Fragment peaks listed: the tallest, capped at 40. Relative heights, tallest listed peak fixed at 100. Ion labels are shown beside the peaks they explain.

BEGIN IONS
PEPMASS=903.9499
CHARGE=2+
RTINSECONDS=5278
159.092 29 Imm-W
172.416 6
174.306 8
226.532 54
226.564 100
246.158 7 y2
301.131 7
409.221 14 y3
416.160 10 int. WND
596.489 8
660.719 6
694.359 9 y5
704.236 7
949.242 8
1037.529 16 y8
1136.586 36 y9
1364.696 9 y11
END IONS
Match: AAWNDIVQNTWVYAR
ID confidence: 90%
Alternatives: n/a
PTMs: none; Formula: C83H119N23O23; Theoretical neutral mass: 1805.8849 Da; Precursor mass error: +0.2 ppm; Share of listed intensity explained: 39%; Bond coverage: 6 of 14; From protein: Endoplasmic reticulum Ca-transporting P-type ATPase (FOMPIDRAFT_162650, S8E5Z6); Precursor neutral mass: 1805.885 Da

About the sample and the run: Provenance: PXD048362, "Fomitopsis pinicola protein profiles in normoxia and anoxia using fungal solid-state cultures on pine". Sample source (organism): Fomitopsis pinicola. Digestion protease: trypsin. Measured on Orbitrap Exploris 480.